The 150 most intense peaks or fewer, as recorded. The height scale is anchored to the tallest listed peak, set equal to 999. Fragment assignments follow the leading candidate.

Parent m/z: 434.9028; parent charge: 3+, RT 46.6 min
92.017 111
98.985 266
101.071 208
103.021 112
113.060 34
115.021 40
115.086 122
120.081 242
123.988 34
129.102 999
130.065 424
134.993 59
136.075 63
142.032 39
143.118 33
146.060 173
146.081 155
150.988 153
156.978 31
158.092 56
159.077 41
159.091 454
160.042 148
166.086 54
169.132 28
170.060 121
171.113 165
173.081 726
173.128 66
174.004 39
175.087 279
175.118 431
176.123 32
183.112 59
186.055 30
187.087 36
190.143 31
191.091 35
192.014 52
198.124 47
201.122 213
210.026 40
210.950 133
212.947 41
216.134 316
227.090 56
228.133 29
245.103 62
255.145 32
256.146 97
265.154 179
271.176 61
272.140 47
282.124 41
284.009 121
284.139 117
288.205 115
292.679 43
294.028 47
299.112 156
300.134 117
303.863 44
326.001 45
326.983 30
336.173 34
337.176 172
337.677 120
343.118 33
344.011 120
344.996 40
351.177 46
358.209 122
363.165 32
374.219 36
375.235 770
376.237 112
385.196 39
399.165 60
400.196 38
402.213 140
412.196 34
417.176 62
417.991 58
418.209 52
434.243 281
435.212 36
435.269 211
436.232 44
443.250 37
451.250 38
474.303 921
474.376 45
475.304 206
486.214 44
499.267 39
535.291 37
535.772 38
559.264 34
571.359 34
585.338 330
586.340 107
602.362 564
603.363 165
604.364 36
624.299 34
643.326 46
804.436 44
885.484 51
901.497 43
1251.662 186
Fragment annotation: 175.12 [y1 +R], 288.21 [y2 +L], 375.24 [y3 +S], 474.30 [y4 +V], 602.36 [y5 +Q], 804.44 [y6 +W[Oxidation]], 901.50 [y7 +P], 451.25 [y7^2+], 216.13 [b2 +SK], 402.21 [b3 +W], 499.27 [b4 +P], 351.18 [b5^2+ +W[Oxidation]], 158.09 [y1-NH3], 271.18 [y2-NH3], 358.21 [y3-NH3], 585.34 [y5-NH3], 292.68 [y5-H2O^2+], 535.29 [y8-H2O^2+], 535.77 [y8-NH3^2+], 198.12 [b2-H2O], 374.22 [a3], 486.21 [internal WPW[Oxidation]], 101.07 [imm(Q)], 159.09 [imm(W)], 176.12 [y1 13C], 376.24 [y3 13C], 475.30 [y4 13C], 586.34 [y5-NH3 13C], 603.36 [y5 13C], 604.36 [y5 13C2]
Assignment: SKWPW[Oxidation]QVSLR
P(correct): 0.85
Alternative assignments: anything else [0.15]
Mods: oxidation on W5 | Elemental formula: C61H91N17O15 | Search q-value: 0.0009 | Measured neutral mass: 1301.687 Da

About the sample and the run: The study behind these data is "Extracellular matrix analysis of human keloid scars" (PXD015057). The origin of the sample is Homo sapiens. Sample conditions: material: dermis (de-epithelialized skin); extract: 0.5 M sodium chloride (loosely bound ECM fraction). The proteins had been digested by trypsin. Spectra from Q Exactive.